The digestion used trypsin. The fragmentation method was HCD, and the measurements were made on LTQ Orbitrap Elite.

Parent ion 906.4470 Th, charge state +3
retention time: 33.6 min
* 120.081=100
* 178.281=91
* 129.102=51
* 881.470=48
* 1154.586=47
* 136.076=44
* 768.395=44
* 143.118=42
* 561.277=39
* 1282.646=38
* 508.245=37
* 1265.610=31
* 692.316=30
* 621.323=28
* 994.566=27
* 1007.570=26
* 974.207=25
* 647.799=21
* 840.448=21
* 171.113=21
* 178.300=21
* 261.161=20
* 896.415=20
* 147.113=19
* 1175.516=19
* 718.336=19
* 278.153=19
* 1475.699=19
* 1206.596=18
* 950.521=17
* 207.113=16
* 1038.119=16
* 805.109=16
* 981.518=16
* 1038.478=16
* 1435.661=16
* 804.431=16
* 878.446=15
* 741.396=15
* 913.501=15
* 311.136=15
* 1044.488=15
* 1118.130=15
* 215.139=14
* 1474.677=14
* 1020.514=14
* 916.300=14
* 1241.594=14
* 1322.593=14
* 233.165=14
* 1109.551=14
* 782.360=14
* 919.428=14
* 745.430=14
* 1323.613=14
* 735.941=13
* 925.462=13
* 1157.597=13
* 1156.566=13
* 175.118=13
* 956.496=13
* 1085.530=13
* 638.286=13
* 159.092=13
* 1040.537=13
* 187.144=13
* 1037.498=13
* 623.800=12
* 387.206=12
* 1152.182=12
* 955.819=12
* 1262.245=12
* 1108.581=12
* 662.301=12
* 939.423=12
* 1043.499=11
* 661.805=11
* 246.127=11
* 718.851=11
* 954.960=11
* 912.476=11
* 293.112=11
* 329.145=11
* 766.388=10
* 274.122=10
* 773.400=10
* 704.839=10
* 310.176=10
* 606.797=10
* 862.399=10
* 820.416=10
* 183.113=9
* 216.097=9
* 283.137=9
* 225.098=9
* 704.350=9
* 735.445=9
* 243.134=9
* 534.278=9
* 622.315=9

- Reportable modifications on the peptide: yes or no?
  Yes. On the peptide: carbamidomethylation on C14.

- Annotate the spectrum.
  147.113 [y1 +K]; 278.153 [y2 +M]; 508.245 [y4 +TE]; 621.323 [y5 +I]; 768.395 [y6 +F]; 881.470 [y7 +L]; 994.566 [y8 +I]; 1154.586 [y9 +C(cam)]; 1282.646 [y10 +Q]; 1040.537 [y16 2+]; 171.113 [b2 +AV]; 638.286 [b6]; 766.388 [b7 +K]; 1044.488 [b9 +DY]; 1175.516 [b10 +M]; 1322.593 [b11 +F]; 661.805 [b11 2+]; 1435.661 [b12 +L]; 718.336 [b12 2+]; 782.360 [b13 2+ +Q]; 862.399 [b14 2+ +C(cam)]; 129.102 [y1-H2O]; 1265.610 [y10-NH3]; 311.136 [b6-NH3 2+]; 143.118 [a2]; 387.206 [internal C(cam)IL]; 534.278 [internal C(cam)ILF]; 120.081 [immonium F]; 136.076 [immonium Y]; 662.301 [b11 2+ isotope]

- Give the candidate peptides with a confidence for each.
  AVSENHKDYMFLQC(cam)ILFITEMK [0.99]

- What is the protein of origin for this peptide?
  Serine/threonine-protein phosphatase 2A activator (Ptpa, P58389), residues 243 to 264.